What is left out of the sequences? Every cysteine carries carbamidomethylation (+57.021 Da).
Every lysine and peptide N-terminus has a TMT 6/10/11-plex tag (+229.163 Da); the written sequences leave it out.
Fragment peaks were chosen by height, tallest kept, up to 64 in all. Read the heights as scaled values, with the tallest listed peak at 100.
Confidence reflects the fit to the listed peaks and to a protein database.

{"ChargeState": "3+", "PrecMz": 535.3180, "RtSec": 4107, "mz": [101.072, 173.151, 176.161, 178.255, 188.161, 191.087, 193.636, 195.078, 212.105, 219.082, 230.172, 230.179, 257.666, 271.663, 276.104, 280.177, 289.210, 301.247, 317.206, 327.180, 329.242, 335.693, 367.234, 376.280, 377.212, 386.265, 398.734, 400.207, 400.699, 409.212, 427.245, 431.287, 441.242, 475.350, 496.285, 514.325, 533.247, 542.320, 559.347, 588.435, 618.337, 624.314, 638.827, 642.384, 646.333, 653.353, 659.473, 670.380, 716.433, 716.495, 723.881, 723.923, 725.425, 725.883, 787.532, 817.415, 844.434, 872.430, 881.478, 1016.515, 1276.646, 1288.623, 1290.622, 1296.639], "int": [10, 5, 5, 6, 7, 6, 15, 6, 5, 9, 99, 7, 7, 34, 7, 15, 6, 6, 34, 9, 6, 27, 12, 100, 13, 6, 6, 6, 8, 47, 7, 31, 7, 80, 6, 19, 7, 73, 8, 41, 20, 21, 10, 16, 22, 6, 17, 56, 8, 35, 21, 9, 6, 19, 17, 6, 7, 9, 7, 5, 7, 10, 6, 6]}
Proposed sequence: SPQQM[Oxidation]AGALVK
Probability: 0.99
Modified residues: oxidation on M5
Formula: C64[13C]8H124N16[15N]2O20S
Share of listed intensity explained: 57%
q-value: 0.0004
Protein: Hydrogenase, Fe-only (Dhaf_4621, B8FXM1)
Annotation:
376.280: y1
230.172: tag ion
475.350: y2
542.320: b3
670.380: b4
588.435: y3
716.495: y5
317.206: b1
514.325: a3
787.532: y6
659.473: y4
642.384: a4
101.072: immonium Q
219.082: internal M[Oxidation]A
276.104: internal QM[Oxidation]
881.478: b7-CH4SO
386.265: a2
191.087: internal M[Oxidation]A-CO
653.353: b4-NH3
817.415: b5
289.210: a1
1016.515: b8

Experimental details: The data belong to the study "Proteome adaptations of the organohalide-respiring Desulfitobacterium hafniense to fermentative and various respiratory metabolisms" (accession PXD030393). The sample derives from Desulfitobacterium hafniense DCB-2. Conditions of this sample: strain: DCB-2; material: cells; extract: OFF-Gel peptide fraction; fraction: 12. Digestion of the proteins employed trypsin. Data were collected with HCD fragmentation on Orbitrap Fusion Lumos.